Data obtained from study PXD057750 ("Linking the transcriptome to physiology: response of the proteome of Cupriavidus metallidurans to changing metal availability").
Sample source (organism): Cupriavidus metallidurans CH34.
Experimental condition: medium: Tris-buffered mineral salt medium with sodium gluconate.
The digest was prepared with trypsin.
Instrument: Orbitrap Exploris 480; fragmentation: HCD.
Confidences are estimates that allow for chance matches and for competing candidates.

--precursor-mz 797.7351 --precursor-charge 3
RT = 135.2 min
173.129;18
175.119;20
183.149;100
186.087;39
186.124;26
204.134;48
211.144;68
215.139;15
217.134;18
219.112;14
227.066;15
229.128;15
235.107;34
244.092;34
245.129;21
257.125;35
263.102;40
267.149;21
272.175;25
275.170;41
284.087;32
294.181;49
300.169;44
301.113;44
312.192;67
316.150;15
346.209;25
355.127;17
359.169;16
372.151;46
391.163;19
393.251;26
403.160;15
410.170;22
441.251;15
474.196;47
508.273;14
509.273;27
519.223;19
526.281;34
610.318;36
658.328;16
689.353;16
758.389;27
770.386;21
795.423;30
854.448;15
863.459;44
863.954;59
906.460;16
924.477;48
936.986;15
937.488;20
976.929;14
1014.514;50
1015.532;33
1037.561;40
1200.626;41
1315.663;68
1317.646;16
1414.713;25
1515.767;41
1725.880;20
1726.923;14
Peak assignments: [(186.124, "y2-H2O"), (204.134, "y2"), (229.128, "a3"), (257.125, "b3"), (275.170, "y3"), (294.181, "internal PLT-H2O"), (301.113, "internal GQD"), (312.192, "internal PLT"), (316.150, "internal TVD"), (346.209, "y4"), (355.127, "b4-NH3"), (372.151, "b4"), (391.163, "internal QDF"), (410.170, "internal DFF"), (509.273, "y5"), (519.223, "b5"), (610.318, "y6"), (658.328, "y11++"), (689.353, "internal PLTVDY"), (758.389, "y13++"), (795.423, "y7"), (854.448, "y15-H2O++"), (863.459, "y15++"), (863.954, "y15++ isotope"), (906.460, "y8-H2O"), (924.477, "y8"), (936.986, "y16++"), (937.488, "y16++ isotope"), (1037.561, "y9"), (1200.626, "y10"), (1315.663, "y11"), (1414.713, "y12"), (1515.767, "y13"), (1725.880, "y15")]
Candidate: AGQDFFPLTVDYIEK[Carbamidomethyl]TYAAGK
Confidence in the match: good
PTMs: carbamidomethylation on K15
Chemical formula: C111H163N25O34
Protein match: Polyribonucleotide nucleotidyltransferase (pnp, Q1LPW7)
Residues the ladder does not order: A1-Q3, P7-L8, G20-K21